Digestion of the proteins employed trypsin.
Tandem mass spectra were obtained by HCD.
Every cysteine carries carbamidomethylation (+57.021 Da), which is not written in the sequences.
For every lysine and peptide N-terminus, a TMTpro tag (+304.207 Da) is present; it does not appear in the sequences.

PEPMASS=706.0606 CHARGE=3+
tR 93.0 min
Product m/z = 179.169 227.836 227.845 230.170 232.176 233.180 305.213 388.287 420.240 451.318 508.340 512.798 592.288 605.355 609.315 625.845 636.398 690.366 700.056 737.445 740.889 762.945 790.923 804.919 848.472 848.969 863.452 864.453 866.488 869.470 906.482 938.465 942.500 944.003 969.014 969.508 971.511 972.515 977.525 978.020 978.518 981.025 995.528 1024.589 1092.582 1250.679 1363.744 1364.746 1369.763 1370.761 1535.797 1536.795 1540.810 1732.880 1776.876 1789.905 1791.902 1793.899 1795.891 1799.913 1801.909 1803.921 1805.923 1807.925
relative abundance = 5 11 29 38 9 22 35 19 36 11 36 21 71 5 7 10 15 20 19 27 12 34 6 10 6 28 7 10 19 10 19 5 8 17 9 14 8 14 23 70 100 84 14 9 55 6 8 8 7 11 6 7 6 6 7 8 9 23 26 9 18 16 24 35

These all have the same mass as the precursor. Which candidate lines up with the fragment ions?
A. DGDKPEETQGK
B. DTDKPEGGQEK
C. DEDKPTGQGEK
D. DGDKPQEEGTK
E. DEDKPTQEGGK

DGDKPEETQGK, labeled A.

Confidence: near certain, 99%
Annotation: 305.213: intact tag, 420.240: b(1), 451.318: y(1), 508.340: y(2), 512.798: b(4) 2+, 592.288: b(3), 605.355: internal GDK, 625.845: b(6) 2+, 636.398: y(3), 690.366: b(7) 2+, 700.056: prec-H2O 3+, 737.445: y(4), 740.889: b(8) 2+, 762.945: y(8) 2+, 804.919: b(9) 2+, 848.472: y(5)-H2O, 848.969: y(10) 2+, 866.488: y(5), 977.525: y(6)-H2O, 995.528: y(6), 1024.589: b(4), 1092.582: y(7), 1250.679: b(6)